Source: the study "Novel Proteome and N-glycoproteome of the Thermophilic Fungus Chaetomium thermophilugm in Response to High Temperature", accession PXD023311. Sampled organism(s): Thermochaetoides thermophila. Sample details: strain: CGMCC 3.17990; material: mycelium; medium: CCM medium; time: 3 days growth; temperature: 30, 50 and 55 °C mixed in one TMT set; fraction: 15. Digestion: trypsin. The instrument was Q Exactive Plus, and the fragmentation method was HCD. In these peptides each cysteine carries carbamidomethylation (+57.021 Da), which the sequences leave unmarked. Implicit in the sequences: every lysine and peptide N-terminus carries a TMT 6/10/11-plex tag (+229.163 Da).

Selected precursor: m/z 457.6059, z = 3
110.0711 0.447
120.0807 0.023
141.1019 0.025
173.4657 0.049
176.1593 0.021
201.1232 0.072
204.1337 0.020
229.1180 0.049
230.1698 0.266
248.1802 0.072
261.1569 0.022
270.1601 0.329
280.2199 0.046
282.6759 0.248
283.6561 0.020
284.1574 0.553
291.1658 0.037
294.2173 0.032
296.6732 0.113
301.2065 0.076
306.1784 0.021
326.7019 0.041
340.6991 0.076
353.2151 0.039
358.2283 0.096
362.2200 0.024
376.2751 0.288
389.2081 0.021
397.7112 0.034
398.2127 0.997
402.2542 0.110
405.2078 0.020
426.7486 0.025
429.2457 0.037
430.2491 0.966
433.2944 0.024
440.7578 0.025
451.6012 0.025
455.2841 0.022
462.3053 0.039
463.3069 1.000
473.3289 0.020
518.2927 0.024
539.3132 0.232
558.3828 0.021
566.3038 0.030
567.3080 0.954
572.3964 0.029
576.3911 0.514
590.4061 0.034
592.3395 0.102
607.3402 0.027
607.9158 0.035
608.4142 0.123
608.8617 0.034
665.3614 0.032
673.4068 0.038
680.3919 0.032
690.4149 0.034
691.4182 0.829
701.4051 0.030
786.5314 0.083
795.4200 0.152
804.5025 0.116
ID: AEHLDISK (confidence 0.99)
Mods: only the fixed ones
Molecular formula: C55[13C]8H105N13[15N]2O18
Observed mass: 1369.796 Da
Identified fragments:
  110.0711 H immonium
  201.1232 int(IS)
  229.1180 int(LD)
  230.1698 intact tag
  284.1574 b3^2+
  301.2065 b1
  340.6991 b4^2+
  376.2751 y1
  389.2081 b5-H2O^2+
  398.2127 b5^2+
  402.2542 a2
  430.2491 b2
  451.6012 precursor-H2O^3+
  463.3069 y2
  539.3132 a3
  558.3828 y3-H2O
  567.3080 b3
  576.3911 y3
  673.4068 y4-H2O
  680.3919 b4
  691.4182 y4
  795.4200 b5
  804.5025 y5